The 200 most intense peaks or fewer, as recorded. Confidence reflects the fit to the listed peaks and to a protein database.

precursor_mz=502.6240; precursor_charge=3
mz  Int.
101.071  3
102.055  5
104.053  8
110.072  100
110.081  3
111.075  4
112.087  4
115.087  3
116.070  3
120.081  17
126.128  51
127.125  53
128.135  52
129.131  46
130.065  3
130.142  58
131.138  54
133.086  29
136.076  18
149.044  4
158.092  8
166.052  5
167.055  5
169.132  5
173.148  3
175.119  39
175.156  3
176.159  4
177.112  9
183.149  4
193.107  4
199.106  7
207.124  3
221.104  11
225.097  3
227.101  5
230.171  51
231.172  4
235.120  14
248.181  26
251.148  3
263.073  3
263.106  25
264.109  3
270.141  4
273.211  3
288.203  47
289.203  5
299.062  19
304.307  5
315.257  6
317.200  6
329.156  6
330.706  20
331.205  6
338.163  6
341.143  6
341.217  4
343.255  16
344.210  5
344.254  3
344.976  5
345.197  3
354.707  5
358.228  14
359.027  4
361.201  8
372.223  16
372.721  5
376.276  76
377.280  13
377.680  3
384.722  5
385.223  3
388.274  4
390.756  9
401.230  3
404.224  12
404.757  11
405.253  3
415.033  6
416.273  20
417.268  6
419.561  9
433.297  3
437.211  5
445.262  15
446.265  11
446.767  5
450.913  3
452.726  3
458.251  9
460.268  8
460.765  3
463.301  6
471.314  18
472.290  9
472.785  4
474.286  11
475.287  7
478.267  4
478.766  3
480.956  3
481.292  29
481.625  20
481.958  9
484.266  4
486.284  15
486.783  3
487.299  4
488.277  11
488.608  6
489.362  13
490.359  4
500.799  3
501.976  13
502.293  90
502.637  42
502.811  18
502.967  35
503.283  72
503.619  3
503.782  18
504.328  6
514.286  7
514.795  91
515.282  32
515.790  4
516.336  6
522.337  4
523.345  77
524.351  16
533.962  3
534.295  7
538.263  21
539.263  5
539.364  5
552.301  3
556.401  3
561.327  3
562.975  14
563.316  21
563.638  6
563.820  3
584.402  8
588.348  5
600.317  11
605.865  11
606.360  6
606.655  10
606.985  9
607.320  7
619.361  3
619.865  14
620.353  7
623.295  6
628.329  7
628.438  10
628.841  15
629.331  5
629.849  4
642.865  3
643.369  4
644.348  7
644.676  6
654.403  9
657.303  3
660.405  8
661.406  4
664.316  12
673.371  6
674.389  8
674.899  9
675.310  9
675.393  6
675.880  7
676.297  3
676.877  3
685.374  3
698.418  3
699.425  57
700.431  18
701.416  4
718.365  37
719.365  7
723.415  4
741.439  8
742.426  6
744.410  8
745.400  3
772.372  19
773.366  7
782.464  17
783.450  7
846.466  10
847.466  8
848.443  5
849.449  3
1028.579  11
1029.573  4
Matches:
  [+229.1629]-QLLDM[+15.9949]HFK[+229.1629] [99%]
Monoisotopic mass: 1504.8478 Da
Share of listed intensity explained: 38%
Cleavages seen: 7 of 7
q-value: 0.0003
Protein match: Transcriptional repressor CTCF (Ctcf, Q9R1D1)
Residues: 536-543
Order taken from the database: none
Identified fragments: 110.072 imm(H), 523.345 y(2), 376.276 y(1), 130.142 reporter ion, 699.425 b(4), 131.138 reporter ion, 127.125 reporter ion, 128.135 reporter ion, 230.171 intact tag, 126.128 reporter ion, 129.131 reporter ion, 481.292 p-CH4SO³⁺, 330.706 y(3)²⁺, 481.625 p-CH4SO³⁺ M+1, 700.431 b(4) M+1, 471.314 b(2), 120.081 imm(F), 782.464 b(5)-CH4SO, 372.223 y(4)-CH4SO²⁺, 524.351 y(2) M+1, 358.228 b(1), 377.280 y(1) M+1, 404.224 y(4)²⁺, 846.466 b(5), 481.958 p-CH4SO³⁺ M+2, 104.053 imm(M), 584.402 b(3), 660.405 y(3), 847.466 b(5) M+1, 331.205 y(3)²⁺ M+1, 372.721 y(4)-CH4SO²⁺ M+1, 231.172 intact tag M+1, 661.406 y(3) M+1, 111.075 imm(H) M+1, 101.071 imm(Q), 556.401 a(3)

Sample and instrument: The sample was sourced from Rattus norvegicus. Sample details: material: adenohypophysis; multiplexed conditions: negative control and GnRH (gonadorelin) treated. Enzyme: trypsin. Instrument and fragmentation method: Q Exactive HF, HCD.